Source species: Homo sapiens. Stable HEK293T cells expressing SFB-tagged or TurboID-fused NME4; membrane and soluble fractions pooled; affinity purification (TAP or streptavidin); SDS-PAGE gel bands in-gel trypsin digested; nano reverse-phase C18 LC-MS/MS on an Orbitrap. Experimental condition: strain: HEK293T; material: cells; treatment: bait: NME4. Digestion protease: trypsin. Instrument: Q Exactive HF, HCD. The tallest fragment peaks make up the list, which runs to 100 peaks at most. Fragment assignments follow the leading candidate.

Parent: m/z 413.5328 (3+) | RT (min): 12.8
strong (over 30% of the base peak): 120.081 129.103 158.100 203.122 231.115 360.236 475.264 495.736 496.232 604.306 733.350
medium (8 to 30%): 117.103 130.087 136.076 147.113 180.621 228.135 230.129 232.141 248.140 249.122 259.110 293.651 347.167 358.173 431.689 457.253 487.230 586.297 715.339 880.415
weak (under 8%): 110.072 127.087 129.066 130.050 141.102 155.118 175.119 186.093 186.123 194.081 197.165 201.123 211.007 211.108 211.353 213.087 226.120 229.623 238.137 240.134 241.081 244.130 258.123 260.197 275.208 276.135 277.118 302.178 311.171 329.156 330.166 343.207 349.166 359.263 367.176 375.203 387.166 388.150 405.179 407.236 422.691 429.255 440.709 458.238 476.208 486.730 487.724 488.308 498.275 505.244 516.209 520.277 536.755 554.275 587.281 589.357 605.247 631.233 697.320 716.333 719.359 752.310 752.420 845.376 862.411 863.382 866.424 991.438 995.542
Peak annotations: y1 (147.113), y3 (360.236), y3(2+) (180.621), y4 (475.264), y4(2+) (238.137), y5 (604.306), y6 (733.350), y6(2+) (367.176), y7 (880.415), y7(2+) (440.709), y9(2+) (554.275), b2 (231.115), y1-H2O (129.103), y1-NH3 (130.087), y3-NH3 (343.207), y4-H2O (457.253), y4-NH3 (458.238), y4-NH3(2+) (229.623), y5-H2O (586.297), y5-NH3 (587.281), y5-H2O(2+) (293.651), y6-H2O (715.339), y6-H2O(2+) (358.173), y7-H2O (862.411), y7-NH3 (863.382), y8-NH3 (991.438), y8-H2O(2+) (495.736), y8-NH3(2+) (496.232), a2 (203.122), int VQ (228.135), int QF-CO (248.140), int FE-CO (249.122), int FE-H2O (259.110), int QF (276.135), int FE (277.118), int N(deam)GR (329.156), int VQF (375.203), int QFE-H2O (387.166), int QFE (405.179), immonium F (120.081)
Candidate peptides:
1. MVQFEEN(deam)GRK [near certain, 99%]
PTMs: deamidation on N7
Explained intensity: 68%
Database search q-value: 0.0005
Taxon: Homo sapiens
Observed mass: 1237.577 Da